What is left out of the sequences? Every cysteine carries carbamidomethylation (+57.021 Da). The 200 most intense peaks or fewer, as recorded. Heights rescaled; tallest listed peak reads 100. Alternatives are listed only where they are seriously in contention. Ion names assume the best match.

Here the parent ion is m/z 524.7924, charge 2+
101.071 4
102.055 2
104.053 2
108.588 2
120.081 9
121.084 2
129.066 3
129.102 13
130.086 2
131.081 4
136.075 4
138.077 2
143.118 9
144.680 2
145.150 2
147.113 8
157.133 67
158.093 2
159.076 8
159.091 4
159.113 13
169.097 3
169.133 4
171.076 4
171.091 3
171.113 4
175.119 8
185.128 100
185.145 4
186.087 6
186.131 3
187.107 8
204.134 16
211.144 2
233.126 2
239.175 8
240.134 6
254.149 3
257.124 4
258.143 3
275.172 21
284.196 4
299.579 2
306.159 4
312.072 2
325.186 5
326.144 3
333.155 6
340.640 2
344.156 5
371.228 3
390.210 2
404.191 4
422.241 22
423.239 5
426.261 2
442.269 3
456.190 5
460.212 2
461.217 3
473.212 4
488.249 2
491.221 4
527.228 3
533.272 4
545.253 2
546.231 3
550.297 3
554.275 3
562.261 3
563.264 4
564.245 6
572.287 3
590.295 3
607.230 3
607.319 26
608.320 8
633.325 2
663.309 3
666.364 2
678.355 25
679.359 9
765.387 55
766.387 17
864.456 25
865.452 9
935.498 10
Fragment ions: 101.07: imm. Q | 120.08: imm. F | 121.08: imm. F isotope | 129.07: internal AG | 129.10: y1-H2O | 130.09: y1-NH3 | 131.08: internal SA-CO | 143.12: internal AV-CO | 147.11: y1 | 157.13: a2 | 158.09: internal GQ-CO | 159.08: internal SA | 171.11: internal AV | 185.13: b2 | 186.09: internal GQ | 186.13: b2 isotope | 187.11: y2-NH3 | 204.13: y2 | 257.12: internal AGQ | 258.14: y3-NH3 | 275.17: y3 | 284.20: b3 | 333.16: internal GQF | 344.16: internal SAGQ | 371.23: b4 | 404.19: internal AGQF | 422.24: y4 | 442.27: b5 | 533.27: y5-NH3 | 550.30: y5 | 590.30: y6-NH3 | 607.32: y6 | 608.32: y6 isotope | 678.36: y7 | 679.36: y7 isotope | 765.39: y8 | 766.39: y8 isotope | 864.46: y9 | 865.45: y9 isotope | 935.50: y10
Likeliest peptide: LAVSAGQFAGK 0.99
Formula: C47H77N13O14 | Calculated monoisotopic mass: 1047.5713 Da | Precursor error: -1.0 ppm | Share of listed intensity explained: 76% | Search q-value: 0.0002 | Order taken from the database: none

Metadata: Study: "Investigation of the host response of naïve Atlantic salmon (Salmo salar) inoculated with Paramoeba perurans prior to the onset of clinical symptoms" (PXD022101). The biological material was derived from Salmo salar. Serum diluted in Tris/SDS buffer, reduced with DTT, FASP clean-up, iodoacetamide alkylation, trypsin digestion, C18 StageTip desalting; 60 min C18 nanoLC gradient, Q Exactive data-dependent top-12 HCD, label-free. Sample conditions: material: blood serum. Enzyme: trypsin. MS instrument: Q Exactive | fragmentation: HCD.